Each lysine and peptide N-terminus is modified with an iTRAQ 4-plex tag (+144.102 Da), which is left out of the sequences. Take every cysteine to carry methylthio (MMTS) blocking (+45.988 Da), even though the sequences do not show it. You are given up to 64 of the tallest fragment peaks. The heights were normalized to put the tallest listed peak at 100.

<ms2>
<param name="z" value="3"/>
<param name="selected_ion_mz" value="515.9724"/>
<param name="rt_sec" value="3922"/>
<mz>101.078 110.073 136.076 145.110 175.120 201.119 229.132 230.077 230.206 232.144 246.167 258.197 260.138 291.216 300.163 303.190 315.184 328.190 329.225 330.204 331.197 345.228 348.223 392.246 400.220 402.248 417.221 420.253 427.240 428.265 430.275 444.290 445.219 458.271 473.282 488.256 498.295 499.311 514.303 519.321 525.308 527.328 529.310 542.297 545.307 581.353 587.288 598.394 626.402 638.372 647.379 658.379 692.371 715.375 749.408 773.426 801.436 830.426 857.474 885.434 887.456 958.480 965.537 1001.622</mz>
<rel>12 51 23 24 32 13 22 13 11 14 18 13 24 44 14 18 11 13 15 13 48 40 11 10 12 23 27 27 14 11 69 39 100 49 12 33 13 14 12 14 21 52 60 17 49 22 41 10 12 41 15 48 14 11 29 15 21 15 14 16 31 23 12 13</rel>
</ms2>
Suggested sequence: SVPVVTQTAVEK (prob. 90%)
Molecular formula: C63[13C]6H120N16[15N]2O21
Calculated monoisotopic mass: 1544.9017 Da
Bonds covered: 7 of 11
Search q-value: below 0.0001
Protein: serine-type D-Ala-D-Ala carboxypeptidase (DN052_09190, A0A2W1K2B5)
Neutral mass: 1544.895 Da
Marked peaks: 291.216 [y1]; 420.253 [y2]; 519.321 [y3]; 232.144 [b1]; 428.265 [b3]; 527.328 [b4]; 626.402 [b5]; 402.248 [y2-H2O]; 145.110 [intact tag]

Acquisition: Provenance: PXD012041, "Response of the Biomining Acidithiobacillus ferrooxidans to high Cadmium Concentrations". Organism of origin: Acidithiobacillus ferrooxidans ATCC 53993. Digest: trypsin. Acquisition instrument: TripleTOF 5600.